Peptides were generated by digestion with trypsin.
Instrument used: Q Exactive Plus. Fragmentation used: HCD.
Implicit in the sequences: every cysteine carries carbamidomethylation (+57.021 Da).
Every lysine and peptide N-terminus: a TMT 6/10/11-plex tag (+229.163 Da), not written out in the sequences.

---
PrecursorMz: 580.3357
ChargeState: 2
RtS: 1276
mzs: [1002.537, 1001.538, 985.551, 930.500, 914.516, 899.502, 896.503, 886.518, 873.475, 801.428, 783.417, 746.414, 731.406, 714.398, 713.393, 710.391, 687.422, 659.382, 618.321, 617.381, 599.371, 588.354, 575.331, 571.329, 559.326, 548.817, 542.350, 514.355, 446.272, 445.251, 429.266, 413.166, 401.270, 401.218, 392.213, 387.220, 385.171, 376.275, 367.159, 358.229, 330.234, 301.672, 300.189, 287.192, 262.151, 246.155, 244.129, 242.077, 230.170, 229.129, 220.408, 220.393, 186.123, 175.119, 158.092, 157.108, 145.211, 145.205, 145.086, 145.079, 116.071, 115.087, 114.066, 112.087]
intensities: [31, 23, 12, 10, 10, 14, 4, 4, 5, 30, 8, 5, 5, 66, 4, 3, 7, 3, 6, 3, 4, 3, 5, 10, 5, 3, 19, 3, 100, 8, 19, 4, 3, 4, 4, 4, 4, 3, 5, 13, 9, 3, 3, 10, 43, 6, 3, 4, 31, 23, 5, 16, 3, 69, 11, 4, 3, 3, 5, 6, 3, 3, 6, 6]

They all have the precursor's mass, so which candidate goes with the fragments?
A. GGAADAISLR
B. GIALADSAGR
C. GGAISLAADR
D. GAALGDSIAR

Option D: GAALGDSIAR.

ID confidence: very high, 99%
Peak labels: 112.087 imm R-17, 157.108 y1-18, 158.092 y1-17, 175.119 y1, 229.129 y2-17, 230.170 tag ion, 246.155 y2, 287.192 b1, 330.234 a2, 358.229 b2, 401.270 a3, 429.266 b3, 446.272 y4, 514.355 a4, 542.350 b4, 571.329 parent-18^2, 599.371 b5, 618.321 y6, 713.393 y7-18, 714.398 b6, 731.406 y7, 783.417 b7-18, 801.428 b7, 873.475 y9, 886.518 a8, 896.503 b8-18, 914.516 b8, 985.551 b9